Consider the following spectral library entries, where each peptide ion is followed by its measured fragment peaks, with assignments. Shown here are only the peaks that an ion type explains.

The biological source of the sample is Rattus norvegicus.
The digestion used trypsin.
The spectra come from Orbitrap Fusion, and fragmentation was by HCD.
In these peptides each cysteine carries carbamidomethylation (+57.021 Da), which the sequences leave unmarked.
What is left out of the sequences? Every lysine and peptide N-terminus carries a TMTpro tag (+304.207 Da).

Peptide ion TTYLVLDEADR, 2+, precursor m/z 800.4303
[136.076, 0.04] "imm. Y",
[158.092, 0.08] "y1-NH3",
[175.119, 0.85] "y1",
[229.119, 0.04] "internal LD",
[245.077, 0.03] "internal DE",
[265.119, 0.03] "internal TY",
[273.119, 0.09] "y2-NH3",
[290.146, 0.04] "y2",
[305.215, 0.10] "intact tag",
[344.157, 0.07] "y3-NH3",
[361.183, 0.30] "y3",
[378.203, 0.06] "internal TYL",
[378.268, 0.04] "a1",
[406.262, 0.20] "b1",
[472.215, 0.07] "y4-H2O",
[490.226, 1.00] "y4",
[507.310, 0.12] "b2",
[588.226, 0.06] "y5-NH3",
[605.253, 0.09] "y5",
[642.378, 0.07] "a3",
[652.364, 0.03] "b3-H2O",
[670.373, 0.27] "b3",
[701.309, 0.03] "y6-NH3",
[718.337, 0.10] "y6",
[755.462, 0.06] "a4",
[783.457, 0.34] "b4",
[791.424, 0.05] "p-H2O 2+",
[817.405, 0.09] "y7",
[882.525, 0.24] "b5",
[930.489, 0.08] "y8",
[995.609, 0.05] "b6",
[1093.553, 0.08] "y9",
[1110.635, 0.12] "b7",
[1194.599, 0.11] "y10"
Assignment confidence: 99%